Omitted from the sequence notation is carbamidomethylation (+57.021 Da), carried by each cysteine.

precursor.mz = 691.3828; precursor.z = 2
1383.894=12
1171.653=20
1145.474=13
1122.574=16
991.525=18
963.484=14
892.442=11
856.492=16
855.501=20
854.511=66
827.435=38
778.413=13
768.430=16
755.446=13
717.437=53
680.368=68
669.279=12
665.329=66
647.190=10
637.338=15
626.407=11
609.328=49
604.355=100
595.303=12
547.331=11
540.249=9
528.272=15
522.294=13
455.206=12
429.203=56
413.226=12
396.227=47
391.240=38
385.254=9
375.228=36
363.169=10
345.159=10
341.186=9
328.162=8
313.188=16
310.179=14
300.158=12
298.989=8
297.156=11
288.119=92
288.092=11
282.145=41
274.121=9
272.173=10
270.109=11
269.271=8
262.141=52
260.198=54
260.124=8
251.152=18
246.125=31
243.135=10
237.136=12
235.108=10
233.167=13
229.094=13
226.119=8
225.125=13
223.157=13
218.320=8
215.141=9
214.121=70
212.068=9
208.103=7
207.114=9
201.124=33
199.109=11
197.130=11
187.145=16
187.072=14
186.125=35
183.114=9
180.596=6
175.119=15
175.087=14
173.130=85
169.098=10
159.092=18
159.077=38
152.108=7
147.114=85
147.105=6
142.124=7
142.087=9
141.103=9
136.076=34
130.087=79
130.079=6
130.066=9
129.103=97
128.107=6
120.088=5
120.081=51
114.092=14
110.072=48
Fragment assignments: 147.114 (y1 +K) | 260.198 (y2 +L) | 391.240 (y3 +M) | 547.331 (y5 +GV) | 604.355 (y6 +G) | 717.437 (y7 +I) | 142.087 (b1 +(ac)-V) | 243.135 (b2 +T) | 300.158 (b3 +G) | 429.203 (b4 +E) | 528.272 (b5 +V) | 665.329 (b6 +H) | 778.413 (b7 +I) | 991.525 (b10 +GGV) | 1122.574 (b11 +M) | 129.103 (y1-H2O) | 130.087 (y1-NH3) | 225.125 (b2-H2O) | 282.145 (b3-H2O) | 609.328 (b12-H2O++) | 114.092 (a1) | 215.141 (a2) | 637.338 (a6) | 214.121 (int. GGV) | 270.109 (int. TGE-H2O) | 288.119 (int. TGE) | 345.159 (int. GGVM) | 110.072 (Imm-H)
Matches:
  (ac)-VTGEVHIGGVMLK: 0.99
Modified residues: acetylation on the N-terminus
Theoretical neutral mass: 1380.7435 Da
Precursor error: +5.4 ppm
Bond coverage: 11 of 12
Taxon: Homo sapiens
Precursor neutral mass: 1380.751 Da
Stretches of unproven order: G9-V10

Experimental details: Organism: Homo sapiens. enzyme=trypsin. The fragments were produced by HCD.